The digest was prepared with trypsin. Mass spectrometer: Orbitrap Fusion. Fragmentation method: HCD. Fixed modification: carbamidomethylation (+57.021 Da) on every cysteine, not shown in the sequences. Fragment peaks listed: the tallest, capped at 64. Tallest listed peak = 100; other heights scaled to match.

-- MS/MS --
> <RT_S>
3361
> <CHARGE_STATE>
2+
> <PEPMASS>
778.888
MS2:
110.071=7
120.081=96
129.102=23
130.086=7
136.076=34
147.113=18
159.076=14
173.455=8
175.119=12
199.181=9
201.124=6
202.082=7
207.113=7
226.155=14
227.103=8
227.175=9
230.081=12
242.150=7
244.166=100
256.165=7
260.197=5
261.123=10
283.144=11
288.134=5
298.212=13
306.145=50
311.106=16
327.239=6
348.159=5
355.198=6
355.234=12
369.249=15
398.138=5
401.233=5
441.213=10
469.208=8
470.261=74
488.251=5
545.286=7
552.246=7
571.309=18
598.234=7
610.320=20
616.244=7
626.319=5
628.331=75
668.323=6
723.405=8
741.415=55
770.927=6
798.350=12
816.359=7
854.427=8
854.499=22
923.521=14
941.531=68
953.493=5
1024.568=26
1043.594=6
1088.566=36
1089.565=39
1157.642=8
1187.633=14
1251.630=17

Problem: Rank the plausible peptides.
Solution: {"TGFYM[Oxidation]SLIGTPEPK": "confident"}

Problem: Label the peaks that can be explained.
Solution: 120.081 = F immonium, 129.102 = y1-H2O, 130.086 = y1-NH3, 136.076 = Y immonium, 147.113 = y1, 159.076 = b2, 199.181 = internal LI-CO, 201.124 = internal SL, 226.155 = y2-H2O, 227.103 = internal PE, 227.175 = internal LI, 244.166 = y2, 288.134 = b3-H2O, 306.145 = b3, 311.106 = internal YM[Oxidation], 348.159 = internal M[Oxidation]SL, 355.198 = y3-H2O, 398.138 = internal YM[Oxidation]S, 441.213 = a4, 469.208 = b4, 470.261 = y4, 552.246 = b5-CH4SO, 571.309 = y5, 598.234 = b5-H2O, 610.320 = y6-H2O, 616.244 = b5, 626.319 = y11++, 628.331 = y6, 723.405 = y7-H2O, 741.415 = y7, 798.350 = b7-H2O, 816.359 = b7, 854.499 = y8, 923.521 = y9-H2O, 941.531 = y9, 1024.568 = y10-CH4SO, 1088.566 = y10, 1089.565 = y10 isotope, 1187.633 = y11-CH4SO, 1251.630 = y11

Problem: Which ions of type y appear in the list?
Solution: y1, y2, y4, y5, y6, y7, y8, y9, y10 and y11.

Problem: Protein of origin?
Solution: S-ribosylhomocysteine lyase (luxS, A0AA86AN91, Sulfurospirillum multivorans), residues 85 to 98.